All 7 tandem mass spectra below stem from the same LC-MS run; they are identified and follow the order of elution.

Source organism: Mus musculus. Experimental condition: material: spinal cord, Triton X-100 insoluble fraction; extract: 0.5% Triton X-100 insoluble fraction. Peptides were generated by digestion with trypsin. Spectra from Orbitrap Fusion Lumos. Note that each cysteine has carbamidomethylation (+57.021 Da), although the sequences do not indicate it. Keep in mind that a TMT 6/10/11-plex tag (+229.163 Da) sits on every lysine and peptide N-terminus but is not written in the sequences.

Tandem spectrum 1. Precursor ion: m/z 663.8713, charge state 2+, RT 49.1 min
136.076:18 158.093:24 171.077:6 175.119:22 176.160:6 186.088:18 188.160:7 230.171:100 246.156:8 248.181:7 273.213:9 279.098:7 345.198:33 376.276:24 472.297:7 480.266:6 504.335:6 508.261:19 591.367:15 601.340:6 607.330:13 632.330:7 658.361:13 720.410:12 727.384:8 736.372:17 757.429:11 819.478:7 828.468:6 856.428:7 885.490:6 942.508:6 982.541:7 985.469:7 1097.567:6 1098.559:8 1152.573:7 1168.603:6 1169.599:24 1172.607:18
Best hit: DYVESQK (prob. 99%)
Precursor error: +3.6 ppm
Peak labels:
m/z 136.076: Imm-Y
m/z 230.171: whole tag
m/z 345.198: b1
m/z 376.276: y1
m/z 480.266: a2
m/z 504.335: y2
m/z 508.261: b2
m/z 591.367: y3
m/z 607.330: b3
m/z 720.410: y4
m/z 736.372: b4
m/z 819.478: y5
m/z 982.541: y6

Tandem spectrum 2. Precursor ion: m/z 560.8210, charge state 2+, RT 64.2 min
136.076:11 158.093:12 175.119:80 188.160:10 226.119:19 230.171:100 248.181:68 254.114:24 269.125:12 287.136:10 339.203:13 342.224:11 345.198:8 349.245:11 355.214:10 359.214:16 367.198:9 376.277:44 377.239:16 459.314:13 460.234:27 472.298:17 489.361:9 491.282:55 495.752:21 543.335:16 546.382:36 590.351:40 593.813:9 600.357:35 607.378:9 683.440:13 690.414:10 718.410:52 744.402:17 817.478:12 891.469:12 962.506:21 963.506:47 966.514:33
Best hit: FNVQVER (prob. 99%)
Precursor error: +3.1 ppm
Peak labels:
m/z 158.093: y1-NH3
m/z 175.119: y1
m/z 230.171: whole tag
m/z 287.136: y2-NH3
m/z 349.245: a1
m/z 377.239: b1
m/z 491.282: b2
m/z 590.351: b3
m/z 690.414: a4
m/z 718.410: b4
m/z 744.402: y6
m/z 817.478: b5

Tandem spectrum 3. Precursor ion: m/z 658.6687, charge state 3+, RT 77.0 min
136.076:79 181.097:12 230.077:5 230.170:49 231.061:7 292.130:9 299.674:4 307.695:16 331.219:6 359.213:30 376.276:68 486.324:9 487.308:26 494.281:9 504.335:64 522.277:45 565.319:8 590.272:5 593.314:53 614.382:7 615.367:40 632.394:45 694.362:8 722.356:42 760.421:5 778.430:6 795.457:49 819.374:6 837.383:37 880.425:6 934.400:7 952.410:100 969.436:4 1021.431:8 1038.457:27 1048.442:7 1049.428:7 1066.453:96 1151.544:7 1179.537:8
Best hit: EYAEDDNIYQQK (prob. 99%)
Precursor error: +3.0 ppm
Peak labels:
m/z 136.076: Imm-Y
m/z 230.077: int(DN)
m/z 230.170: whole tag
m/z 231.061: int(DD)
m/z 292.130: int(YQ)
m/z 331.219: a1
m/z 359.213: b1
m/z 376.276: y1
m/z 486.324: y2-H2O
m/z 487.308: y2-NH3
m/z 494.281: a2
m/z 504.335: y2
m/z 522.277: b2
m/z 565.319: a3
m/z 593.314: b3
m/z 614.382: y3-H2O
m/z 615.367: y3-NH3
m/z 632.394: y3
m/z 694.362: a4
m/z 722.356: b4
m/z 778.430: y4-NH3
m/z 795.457: y4
m/z 819.374: b5-H2O
m/z 837.383: b5
m/z 934.400: b6-H2O
m/z 952.410: b6
m/z 1038.457: a7
m/z 1048.442: b7-H2O
m/z 1049.428: b7-NH3
m/z 1066.453: b7
m/z 1151.544: a8
m/z 1179.537: b8

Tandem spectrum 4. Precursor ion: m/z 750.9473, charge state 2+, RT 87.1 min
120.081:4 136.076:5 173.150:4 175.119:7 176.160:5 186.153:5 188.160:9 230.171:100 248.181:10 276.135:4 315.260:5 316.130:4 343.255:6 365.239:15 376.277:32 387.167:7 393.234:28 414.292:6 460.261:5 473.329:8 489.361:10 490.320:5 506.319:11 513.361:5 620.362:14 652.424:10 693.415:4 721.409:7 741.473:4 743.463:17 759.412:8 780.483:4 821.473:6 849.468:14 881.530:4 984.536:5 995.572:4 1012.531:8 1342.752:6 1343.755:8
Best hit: YLNTQYIK (prob. 99%)
Precursor error: +3.1 ppm
Peak labels:
m/z 136.076: Imm-Y
m/z 230.171: whole tag
m/z 365.239: a1
m/z 376.277: y1
m/z 393.234: b1
m/z 489.361: y2
m/z 506.319: b2
m/z 620.362: b3
m/z 652.424: y3
m/z 693.415: a4
m/z 721.409: b4
m/z 780.483: y4
m/z 821.473: a5
m/z 849.468: b5
m/z 881.530: y5
m/z 984.536: a6
m/z 995.572: y6
m/z 1012.531: b6

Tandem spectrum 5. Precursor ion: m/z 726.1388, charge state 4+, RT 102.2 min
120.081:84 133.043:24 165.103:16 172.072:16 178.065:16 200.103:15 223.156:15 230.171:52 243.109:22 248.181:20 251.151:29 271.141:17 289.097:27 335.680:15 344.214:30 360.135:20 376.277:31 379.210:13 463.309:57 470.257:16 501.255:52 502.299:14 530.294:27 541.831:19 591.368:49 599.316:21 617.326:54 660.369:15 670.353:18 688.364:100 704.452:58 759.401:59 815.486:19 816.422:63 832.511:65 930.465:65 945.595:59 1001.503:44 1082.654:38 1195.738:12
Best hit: NWSAAGNAFCQAAQLHLQLQSK (prob. 99%)
Precursor error: +4.8 ppm
Peak labels:
m/z 120.081: Imm-F
m/z 133.043: Imm-C(cam)
m/z 172.072: int(GN)
m/z 200.103: int(QA)
m/z 223.156: y2-H2O²⁺
m/z 230.171: whole tag
m/z 243.109: int(AGN)
m/z 251.151: int(LH)
m/z 271.141: int(QAA)
m/z 289.097: int(CQ)
m/z 344.214: b1
m/z 360.135: int(CQA)
m/z 376.277: y1
m/z 379.210: int(QLH)
m/z 463.309: y2
m/z 502.299: a2
m/z 530.294: b2
m/z 541.831: y7²⁺
m/z 591.368: y3
m/z 599.316: b3-H2O
m/z 617.326: b3
m/z 660.369: a4
m/z 670.353: b4-H2O
m/z 688.364: b4
m/z 704.452: y4
m/z 759.401: b5
m/z 815.486: y5-NH3
m/z 816.422: b6
m/z 832.511: y5
m/z 930.465: b7
m/z 945.595: y6
m/z 1001.503: b8
m/z 1082.654: y7
m/z 1195.738: y8

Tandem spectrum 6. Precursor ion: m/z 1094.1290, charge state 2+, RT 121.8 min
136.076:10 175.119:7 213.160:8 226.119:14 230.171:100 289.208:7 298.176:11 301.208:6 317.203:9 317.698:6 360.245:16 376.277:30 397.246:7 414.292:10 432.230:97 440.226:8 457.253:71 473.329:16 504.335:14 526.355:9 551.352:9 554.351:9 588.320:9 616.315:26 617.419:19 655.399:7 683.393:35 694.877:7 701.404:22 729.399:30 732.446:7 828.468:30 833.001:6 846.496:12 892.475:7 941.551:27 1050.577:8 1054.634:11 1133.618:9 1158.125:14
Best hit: SDPSIVLLLQCDIQK (prob. 99%)
Precursor error: +2.2 ppm
Peak labels:
m/z 213.160: int(IV)
m/z 230.171: whole tag
m/z 289.208: a1
m/z 298.176: int(PSI)
m/z 317.203: b1
m/z 376.277: y1
m/z 397.246: int(PSIV)
m/z 432.230: b2
m/z 504.335: y2
m/z 588.320: a4
m/z 616.315: b4
m/z 617.419: y3
m/z 701.404: a5
m/z 729.399: b5
m/z 732.446: y4
m/z 828.468: b6
m/z 892.475: y5
m/z 941.551: b7
m/z 1054.634: b8
m/z 1133.618: y7

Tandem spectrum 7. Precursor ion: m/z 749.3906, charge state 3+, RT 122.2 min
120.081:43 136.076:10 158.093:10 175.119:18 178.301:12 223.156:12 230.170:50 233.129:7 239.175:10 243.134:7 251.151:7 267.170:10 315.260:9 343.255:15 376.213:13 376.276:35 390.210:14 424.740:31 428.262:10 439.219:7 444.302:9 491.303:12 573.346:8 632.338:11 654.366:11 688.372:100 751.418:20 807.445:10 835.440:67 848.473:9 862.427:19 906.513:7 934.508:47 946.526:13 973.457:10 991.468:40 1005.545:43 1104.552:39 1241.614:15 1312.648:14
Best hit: LTEDFVAHLETELEQSR (prob. 99%)
Precursor error: +3.1 ppm
Peak labels:
m/z 120.081: Imm-F
m/z 158.093: y1-NH3
m/z 175.119: y1
m/z 223.156: int(HL-CO)
m/z 230.170: whole tag
m/z 243.134: int(LE)
m/z 251.151: int(HL)
m/z 315.260: a1
m/z 343.255: b1
m/z 390.210: y3
m/z 444.302: b2
m/z 573.346: b3
m/z 632.338: y5
m/z 688.372: b4
m/z 807.445: a5
m/z 835.440: b5
m/z 862.427: y7
m/z 906.513: a6
m/z 934.508: b6
m/z 973.457: y8-H2O
m/z 991.468: y8
m/z 1005.545: b7
m/z 1104.552: y9
m/z 1241.614: y10
m/z 1312.648: y11